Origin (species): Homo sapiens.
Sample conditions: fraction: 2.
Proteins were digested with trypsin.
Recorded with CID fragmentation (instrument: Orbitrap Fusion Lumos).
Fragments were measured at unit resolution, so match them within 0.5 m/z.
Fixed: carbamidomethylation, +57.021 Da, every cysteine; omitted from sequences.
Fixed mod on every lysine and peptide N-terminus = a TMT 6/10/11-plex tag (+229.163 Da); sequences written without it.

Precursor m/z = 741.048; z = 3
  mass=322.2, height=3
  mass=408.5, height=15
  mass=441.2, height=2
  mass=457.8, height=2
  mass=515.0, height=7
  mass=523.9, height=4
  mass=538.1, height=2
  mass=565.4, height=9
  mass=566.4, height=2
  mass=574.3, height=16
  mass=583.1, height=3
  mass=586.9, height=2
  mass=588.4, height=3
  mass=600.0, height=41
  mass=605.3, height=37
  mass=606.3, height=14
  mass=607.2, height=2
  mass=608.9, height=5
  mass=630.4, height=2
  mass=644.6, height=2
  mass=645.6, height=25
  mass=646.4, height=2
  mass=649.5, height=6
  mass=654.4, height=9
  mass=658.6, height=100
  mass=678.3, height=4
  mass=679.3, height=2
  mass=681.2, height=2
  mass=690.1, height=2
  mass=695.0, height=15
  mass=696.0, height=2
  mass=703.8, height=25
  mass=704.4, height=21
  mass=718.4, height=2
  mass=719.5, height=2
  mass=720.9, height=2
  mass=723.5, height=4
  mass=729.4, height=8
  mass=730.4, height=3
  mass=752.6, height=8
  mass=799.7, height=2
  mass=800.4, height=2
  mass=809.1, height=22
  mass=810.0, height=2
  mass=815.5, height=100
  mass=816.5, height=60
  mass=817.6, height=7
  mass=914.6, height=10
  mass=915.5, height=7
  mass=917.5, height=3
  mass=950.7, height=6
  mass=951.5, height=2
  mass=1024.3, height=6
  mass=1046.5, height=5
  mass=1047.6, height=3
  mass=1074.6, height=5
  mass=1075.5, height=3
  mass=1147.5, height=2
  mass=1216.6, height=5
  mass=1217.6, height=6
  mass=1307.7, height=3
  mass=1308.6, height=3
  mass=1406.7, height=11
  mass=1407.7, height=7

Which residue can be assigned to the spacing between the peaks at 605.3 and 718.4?
The separation is 113.1, consistent with leucine or isoleucine (L/I) at residue mass 113.1.

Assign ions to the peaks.
815.5 is y6, 605.3 is y4, 703.8 is b10++ or y11++, 645.6 is b9-H2O++, 809.1 is b12++, 574.3 is b8++, 695.0 is b10-H2O++ or y11-NH3++, 408.5 is y6++, 606.3 is y4 isotope, 1406.7 is b10, 914.6 is y7, 565.4 is b8-H2O++, 654.4 is b9++, 729.4 is b4, 752.6 is b11++, 1407.7 is b10 isotope, 915.5 is y7 isotope, 950.7 is b14++, 1046.5 is b7, 1074.6 is y8, 730.4 is b4 isotope, 322.2 is y2, 1047.6 is b7 isotope, 1075.5 is y8 isotope, 917.5 is b6, 1307.7 is b9, 718.4 is y5, 457.8 is y7++, 630.4 is b3, 1147.5 is b8

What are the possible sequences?
VWDVSTETCVPLPWFR
Confidence: firm
Lower-ranked matches: none in contention